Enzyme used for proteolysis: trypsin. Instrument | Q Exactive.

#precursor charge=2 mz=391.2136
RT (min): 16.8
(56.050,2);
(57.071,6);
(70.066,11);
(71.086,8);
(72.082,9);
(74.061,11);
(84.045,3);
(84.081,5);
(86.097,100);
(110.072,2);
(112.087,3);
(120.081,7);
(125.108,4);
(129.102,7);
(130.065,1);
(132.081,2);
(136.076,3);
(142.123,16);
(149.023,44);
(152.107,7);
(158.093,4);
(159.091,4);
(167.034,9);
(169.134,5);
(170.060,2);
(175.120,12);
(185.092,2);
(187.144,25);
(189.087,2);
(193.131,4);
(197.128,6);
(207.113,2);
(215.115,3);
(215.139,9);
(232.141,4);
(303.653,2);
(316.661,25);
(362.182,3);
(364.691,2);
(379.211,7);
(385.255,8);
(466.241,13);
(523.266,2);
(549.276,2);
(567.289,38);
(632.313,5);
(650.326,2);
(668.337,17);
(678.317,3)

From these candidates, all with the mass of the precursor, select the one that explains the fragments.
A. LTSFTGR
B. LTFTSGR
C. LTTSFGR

Candidate C: LTTSFGR. b and y ions with a match: 5 for A, 5 for B and 7 for C.

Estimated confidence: firm, 99%
Assignments: 86.10 [immonium L/I] | 567.29 [y5] | 187.14 [a2] | 668.34 [y6] | 466.24 [y4] | 175.12 [y1] | 74.06 [immonium T] | 215.14 [b2] | 120.08 [immonium F] | 379.21 [y3] | 197.13 [b2-18] | 232.14 [y2] | 158.09 [y1-17] | 112.09 [immonium R-17] | 362.18 [y3-17] | 215.12 [y2-17] | 650.33 [y6-18] | 189.09 [int. TS] | 549.28 [y5-18]